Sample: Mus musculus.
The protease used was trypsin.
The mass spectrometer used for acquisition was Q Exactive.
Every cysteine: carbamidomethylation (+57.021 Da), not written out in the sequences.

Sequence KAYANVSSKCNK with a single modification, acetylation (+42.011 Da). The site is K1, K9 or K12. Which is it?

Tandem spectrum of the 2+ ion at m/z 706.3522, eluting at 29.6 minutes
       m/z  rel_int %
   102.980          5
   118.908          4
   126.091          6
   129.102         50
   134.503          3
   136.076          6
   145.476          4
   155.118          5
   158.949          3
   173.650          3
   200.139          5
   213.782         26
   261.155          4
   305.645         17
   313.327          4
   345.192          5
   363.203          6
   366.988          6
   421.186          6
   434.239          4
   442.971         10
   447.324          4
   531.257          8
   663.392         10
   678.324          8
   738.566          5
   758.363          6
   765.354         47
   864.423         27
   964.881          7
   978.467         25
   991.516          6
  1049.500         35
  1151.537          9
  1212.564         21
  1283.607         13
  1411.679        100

y2 at 261.155, y3 at 421.186 and b9 at 991.516: consistent with K9, not with K12. Modification at K9 explains y6 at 765.354, y7 at 864.423 and y9 at 1049.500; modification at K1 does not. Site assignment: K9 (KAYANVSSK[Acetyl]CNK).

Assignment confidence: 99%
What each peak is:
| m/z | ion |
|---|---|
| 126.091 | immonium K(ac)-17 |
| 129.102 | y1-18 |
| 136.076 | immonium Y |
| 200.139 | b2 |
| 261.155 | y2 |
| 345.192 | b3-18 |
| 363.203 | b3 |
| 421.186 | y3 |
| 434.239 | b4 |
| 531.257 | b5-17 |
| 678.324 | y5 |
| 765.354 | y6 |
| 864.423 | y7 |
| 978.467 | y8 |
| 991.516 | b9 |
| 1049.500 | y9 |
| 1212.564 | y10 |
| 1283.607 | y11 |